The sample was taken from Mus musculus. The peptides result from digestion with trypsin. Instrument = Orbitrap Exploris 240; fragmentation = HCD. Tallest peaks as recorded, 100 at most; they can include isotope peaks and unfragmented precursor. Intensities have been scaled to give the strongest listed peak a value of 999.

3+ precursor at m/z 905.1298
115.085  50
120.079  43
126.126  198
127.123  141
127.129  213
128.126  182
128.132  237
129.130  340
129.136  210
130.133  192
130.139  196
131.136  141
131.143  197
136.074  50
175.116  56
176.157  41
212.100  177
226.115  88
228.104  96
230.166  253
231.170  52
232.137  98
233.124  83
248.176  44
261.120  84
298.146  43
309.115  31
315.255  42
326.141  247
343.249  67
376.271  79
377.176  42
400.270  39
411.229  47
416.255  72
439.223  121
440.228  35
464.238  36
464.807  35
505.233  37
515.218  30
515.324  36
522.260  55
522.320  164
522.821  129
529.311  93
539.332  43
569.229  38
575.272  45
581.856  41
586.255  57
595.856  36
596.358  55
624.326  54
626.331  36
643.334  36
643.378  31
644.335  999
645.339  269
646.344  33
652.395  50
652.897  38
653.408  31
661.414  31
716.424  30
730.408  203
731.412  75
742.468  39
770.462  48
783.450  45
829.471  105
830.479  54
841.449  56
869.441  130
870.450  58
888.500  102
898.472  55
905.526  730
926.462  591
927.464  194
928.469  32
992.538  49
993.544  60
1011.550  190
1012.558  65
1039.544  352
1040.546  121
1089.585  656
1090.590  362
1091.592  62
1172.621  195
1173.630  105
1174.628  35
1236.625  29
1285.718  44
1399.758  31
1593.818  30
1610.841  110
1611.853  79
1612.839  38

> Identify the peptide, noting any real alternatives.
#1 (+229.16)-IGEDPQGIPNNLM(+15.99)PYVSQVAIGR (0.99)

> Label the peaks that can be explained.
644.34 b(4)+; 1089.59 y(10)+; 926.46 b(7)+; 1090.59 y(10)+ isotope; 1039.54 b(8)+; 129.13 reporter ion; 645.34 b(4)+ isotope; 230.17 intact tag; 326.14 PNN internal; 128.13 reporter ion; 127.13 reporter ion; 129.14 reporter ion; 730.41 y(7)+; 126.13 reporter ion; 131.14 reporter ion; 130.14 reporter ion; 1172.62 y(11)-CH4SO+; 927.46 b(7)+ isotope; 130.13 reporter ion; 1011.55 a(8)+; 128.13 reporter ion; 212.10 PN internal; 127.12 reporter ion; 131.14 reporter ion; 869.44 b(6)+; 439.22 IPNN internal; 1040.55 b(8)+ isotope; 1610.84 y(15)-CH4SO+; 829.47 y(8)+; 1173.63 y(11)-CH4SO+ isotope; 232.14 y(2)+; 529.31 b(3)+; 226.12 PQ internal; 261.12 PY internal; 233.12 PY-CO internal; 1611.85 y(15)-CH4SO+ isotope; 731.41 y(7)+ isotope; 416.26 y(4)+; 343.25 b(1)+; 1012.56 a(8)+ isotope; 1091.59 y(10)+ 2nd isotope; 993.54 y(9)+ isotope; 870.45 b(6)+ isotope; 586.26 PNNLM(+15.99) internal; 175.12 y(1)+; 841.45 a(6)+; 898.47 a(7)+; 830.48 y(8)+ isotope; 231.17 intact tag isotope; 136.07 imm. Y; 992.54 y(9)+; 575.27 PYVSQ internal; 315.26 a(1)+; 400.27 b(2)+; 626.33 b(4)-H2O+; 515.32 y(5)+; 440.23 IPNN internal isotope; 1174.63 y(11)-CH4SO+ 2nd isotope; 646.34 b(4)+ 2nd isotope; 928.47 b(7)+ 2nd isotope; 643.38 y(6)+; 1236.63 y(11)+